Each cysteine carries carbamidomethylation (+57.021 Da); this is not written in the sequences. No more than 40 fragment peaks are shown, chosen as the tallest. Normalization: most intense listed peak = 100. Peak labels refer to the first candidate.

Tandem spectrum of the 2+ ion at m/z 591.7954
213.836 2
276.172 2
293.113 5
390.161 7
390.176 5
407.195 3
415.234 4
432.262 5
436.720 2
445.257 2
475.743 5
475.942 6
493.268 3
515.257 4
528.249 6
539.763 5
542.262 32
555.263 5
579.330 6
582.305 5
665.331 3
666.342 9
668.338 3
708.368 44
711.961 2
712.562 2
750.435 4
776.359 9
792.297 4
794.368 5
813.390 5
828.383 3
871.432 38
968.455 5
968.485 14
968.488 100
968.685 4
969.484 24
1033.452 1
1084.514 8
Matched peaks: y3 (432.262) | y4 (579.330) | y5 (708.368) | y6 (871.432) | y7 (968.485) | y8^2+ (542.262) | y3-17 (415.234) | y7-18^2+ (475.743) | int(PYEFK) (665.331)
Possible sequences:
1. VDPYEFKER (99%)
Precursor error: +3.9 ppm; Cleavages seen: 6 of 8; Protein: Flagellar radial spoke protein 1 (RSP1, Q27YU0); Residues: 344-352; Neutral mass: 1181.576 Da; Residues whose order the peaks leave open: K7-R9

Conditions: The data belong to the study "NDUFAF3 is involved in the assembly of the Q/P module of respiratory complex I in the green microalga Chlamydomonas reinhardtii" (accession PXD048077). Species of origin: Chlamydomonas reinhardtii. Recorded for this sample: material: purified mitochondria; extract: immunoprecipitation eluate. enzyme=trypsin. Measured on Q Exactive.